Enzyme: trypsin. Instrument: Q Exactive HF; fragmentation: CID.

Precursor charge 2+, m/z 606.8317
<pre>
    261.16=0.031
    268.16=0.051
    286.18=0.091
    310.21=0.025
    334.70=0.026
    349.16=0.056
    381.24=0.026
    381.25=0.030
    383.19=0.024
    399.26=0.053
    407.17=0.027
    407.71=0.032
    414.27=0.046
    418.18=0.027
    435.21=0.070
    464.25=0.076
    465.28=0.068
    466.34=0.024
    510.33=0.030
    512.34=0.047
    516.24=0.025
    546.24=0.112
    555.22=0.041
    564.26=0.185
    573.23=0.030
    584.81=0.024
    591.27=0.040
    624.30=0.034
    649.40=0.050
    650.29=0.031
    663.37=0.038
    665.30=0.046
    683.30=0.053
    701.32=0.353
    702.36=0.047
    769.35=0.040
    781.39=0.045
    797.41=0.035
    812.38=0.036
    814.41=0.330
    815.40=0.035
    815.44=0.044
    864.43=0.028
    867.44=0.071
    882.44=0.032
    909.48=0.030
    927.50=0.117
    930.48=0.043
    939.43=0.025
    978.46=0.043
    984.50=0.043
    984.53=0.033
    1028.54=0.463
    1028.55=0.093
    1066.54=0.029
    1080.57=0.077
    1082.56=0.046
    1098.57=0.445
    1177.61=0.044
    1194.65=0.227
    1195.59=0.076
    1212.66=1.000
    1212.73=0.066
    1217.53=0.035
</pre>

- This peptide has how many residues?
  11 residues.

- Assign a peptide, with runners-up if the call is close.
    IATLLHQSSDK	99%

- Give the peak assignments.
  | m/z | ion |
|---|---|
| 564.26 | y(5) |
| 701.32 | y(6) +H |
| 814.41 | y(7) +L |
| 407.71 | y(7)++ |
| 927.50 | y(8) +L |
| 464.25 | y(8)++ |
| 1028.54 | y(9) +T |
| 286.18 | b(3) +IAT |
| 399.26 | b(4) +L |
| 512.34 | b(5) +L |
| 649.40 | b(6) +H |
| 1066.54 | b(10) |
| 546.24 | y(5)-H2O |
| 683.30 | y(6)-H2O |
| 909.48 | y(8)-H2O |
| 1082.56 | y(10)-NH3 |
| 268.16 | b(3)-H2O |
| 381.25 | b(4)-H2O |
| 1212.66 | prec |
| 465.28 | internal-TLLH |